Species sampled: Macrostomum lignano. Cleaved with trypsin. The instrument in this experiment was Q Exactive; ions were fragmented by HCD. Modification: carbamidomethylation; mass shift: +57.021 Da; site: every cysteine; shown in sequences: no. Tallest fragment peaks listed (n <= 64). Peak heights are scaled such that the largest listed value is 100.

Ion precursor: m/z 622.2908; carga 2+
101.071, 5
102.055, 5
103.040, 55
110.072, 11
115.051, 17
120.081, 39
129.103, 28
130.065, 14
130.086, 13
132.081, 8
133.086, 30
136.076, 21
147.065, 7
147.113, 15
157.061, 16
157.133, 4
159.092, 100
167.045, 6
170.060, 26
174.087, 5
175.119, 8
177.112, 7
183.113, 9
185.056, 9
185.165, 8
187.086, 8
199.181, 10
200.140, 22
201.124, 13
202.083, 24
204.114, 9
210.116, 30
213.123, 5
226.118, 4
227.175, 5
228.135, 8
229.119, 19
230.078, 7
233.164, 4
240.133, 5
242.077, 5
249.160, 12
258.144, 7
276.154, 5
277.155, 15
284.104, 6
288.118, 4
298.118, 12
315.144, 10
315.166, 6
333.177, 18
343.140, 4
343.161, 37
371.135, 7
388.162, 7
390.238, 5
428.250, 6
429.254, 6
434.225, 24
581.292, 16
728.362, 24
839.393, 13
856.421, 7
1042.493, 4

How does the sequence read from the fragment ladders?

Precursor neutral mass is 1242.567 Da (m/z 622.2908, charge state 2+).

From a start of water plus a proton (19.018), the y ions read from the C-terminal end:
y1 147.113: +128.095 = K
y2 276.154: +129.041 = E
y3 333.177: +57.023 = G
y4 434.225: +101.048 = T
y5 581.292: +147.067 = F
y6 728.362: +147.070 = F
y7 856.421: +128.059 = Q
y8 1042.493: +186.072 = W
Last y ion to MH+: 201.08 = maybe N + S; order not shown

Reading from the N-terminal end, the b series starts at a proton (1.007):
b2 202.083: +201.076 = maybe N + S; order not shown
b3 388.162: +186.079 = W

So far the sequence reads <gap 201.076>WQFFTGEK, with masses in place of the unread parts.

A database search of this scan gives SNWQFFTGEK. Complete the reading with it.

Gap 201.076 -> SN (201.075)
The whole peptide comes to 1242.567 Da, against 1242.567 measured.

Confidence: high
Fragment ions: 159.092: Imm-W, 120.081: Imm-F, 129.103: y1-H2O, 728.362: y6, 202.083: b2, 434.225: y4, 333.177: y3, 581.292: y5, 147.113: y1, 839.393: y7-NH3, 130.086: y1-NH3, 185.056: b2-NH3, 388.162: b3, 856.421: y7, 371.135: b3-NH3, 258.144: y2-H2O, 315.166: y3-H2O, 101.071: Imm-Q, 276.154: y2, 102.055: Imm-E, 174.087: a2, 288.118: TGE internal, 1042.493: y8